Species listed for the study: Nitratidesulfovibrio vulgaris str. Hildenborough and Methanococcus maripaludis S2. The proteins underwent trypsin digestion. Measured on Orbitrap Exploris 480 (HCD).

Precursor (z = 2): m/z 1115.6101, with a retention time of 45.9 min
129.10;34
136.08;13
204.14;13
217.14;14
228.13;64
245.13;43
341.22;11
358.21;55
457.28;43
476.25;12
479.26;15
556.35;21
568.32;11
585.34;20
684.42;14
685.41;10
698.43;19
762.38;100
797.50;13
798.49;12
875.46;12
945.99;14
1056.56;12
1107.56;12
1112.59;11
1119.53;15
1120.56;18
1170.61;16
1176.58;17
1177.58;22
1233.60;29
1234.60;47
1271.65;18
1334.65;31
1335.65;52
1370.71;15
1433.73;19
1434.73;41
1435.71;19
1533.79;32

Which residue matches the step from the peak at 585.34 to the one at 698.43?
The difference is 113.09, which corresponds to leucine or isoleucine (L/I), residue mass 113.08.

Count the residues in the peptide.
A total of 21 residues.

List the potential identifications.
LNIPFIVVTGGPM(ox)LPGEFQGK
Estimated confidence: 0.99

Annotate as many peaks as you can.
y2 (204.14), y4 (479.26), y7 (762.38), y8 (875.46), y11 (1176.58), y12 (1233.60), y13 (1334.65), y14 (1433.73), b2 (228.13), b3 (341.22), b5 (585.34), b6 (698.43), b7 (797.50), y1-H2O (129.10), b5-NH3 (568.32), internal IPF (358.21), internal PFIV (457.28), internal PFIVV (556.35), y11+i (1177.58)